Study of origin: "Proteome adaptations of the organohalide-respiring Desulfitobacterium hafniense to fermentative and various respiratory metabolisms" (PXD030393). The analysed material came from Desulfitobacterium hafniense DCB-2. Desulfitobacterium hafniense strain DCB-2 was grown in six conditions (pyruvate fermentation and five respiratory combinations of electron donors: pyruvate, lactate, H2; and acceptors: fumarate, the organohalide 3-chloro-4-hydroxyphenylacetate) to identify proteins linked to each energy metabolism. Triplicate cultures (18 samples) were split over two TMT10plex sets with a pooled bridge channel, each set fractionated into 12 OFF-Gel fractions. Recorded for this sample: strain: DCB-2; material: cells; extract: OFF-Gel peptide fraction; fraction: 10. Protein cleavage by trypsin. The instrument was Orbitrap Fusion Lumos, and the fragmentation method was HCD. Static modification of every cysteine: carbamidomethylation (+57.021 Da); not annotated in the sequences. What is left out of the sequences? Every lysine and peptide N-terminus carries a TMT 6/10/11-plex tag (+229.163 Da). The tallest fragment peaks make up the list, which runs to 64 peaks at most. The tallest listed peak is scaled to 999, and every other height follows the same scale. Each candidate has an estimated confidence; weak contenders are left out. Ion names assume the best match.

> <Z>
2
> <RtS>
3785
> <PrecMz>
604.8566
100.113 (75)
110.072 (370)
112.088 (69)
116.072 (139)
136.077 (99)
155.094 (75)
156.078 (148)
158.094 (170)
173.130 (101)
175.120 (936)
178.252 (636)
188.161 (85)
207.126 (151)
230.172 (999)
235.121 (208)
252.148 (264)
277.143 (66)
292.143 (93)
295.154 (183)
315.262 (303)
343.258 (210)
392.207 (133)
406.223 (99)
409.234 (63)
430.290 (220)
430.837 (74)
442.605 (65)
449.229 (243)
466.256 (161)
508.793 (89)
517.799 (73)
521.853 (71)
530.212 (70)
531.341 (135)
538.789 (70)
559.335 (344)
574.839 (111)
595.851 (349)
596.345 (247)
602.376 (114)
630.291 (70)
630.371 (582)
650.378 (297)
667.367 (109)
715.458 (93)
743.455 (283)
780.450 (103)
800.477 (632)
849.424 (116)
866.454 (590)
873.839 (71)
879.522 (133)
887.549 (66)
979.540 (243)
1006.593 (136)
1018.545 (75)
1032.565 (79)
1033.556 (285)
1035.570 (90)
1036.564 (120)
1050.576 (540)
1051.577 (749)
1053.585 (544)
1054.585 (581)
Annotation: y1 (175.12), y3 (409.23), y4 (466.26), y6 (650.38), y8 (866.45), b1 (343.26), b2 (430.29), b3 (559.34), b4 (630.37), b5 (743.46), b6 (800.48), b8(2+) (517.80), y1-NH3 (158.09), y2-NH3 (295.15), y3-NH3 (392.21), y4-NH3 (449.23), y8-NH3 (849.42), b7-H2O (879.52), b8-H2O(2+) (508.79), a1 (315.26), a3 (531.34), a4 (602.38), a5 (715.46), precursor-H2O(2+) (595.85), precursor-NH3(2+) (596.35), internal PH-CO (207.13), internal PH (235.12), internal GPH (292.14), immonium H (110.07), immonium R-NH3 (112.09), whole tag (230.17)
Sequence: ISEALGPHR, 0.99
Modified residues: only the fixed ones
Formula: C50[13C]4H90N15[15N]O15
Explained intensity: 58%
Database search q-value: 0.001
Protein match: Agmatinase (Dhaf_0178, B8FZG3)
Neutral mass: 1207.699 Da
Order taken from the database: P7-H8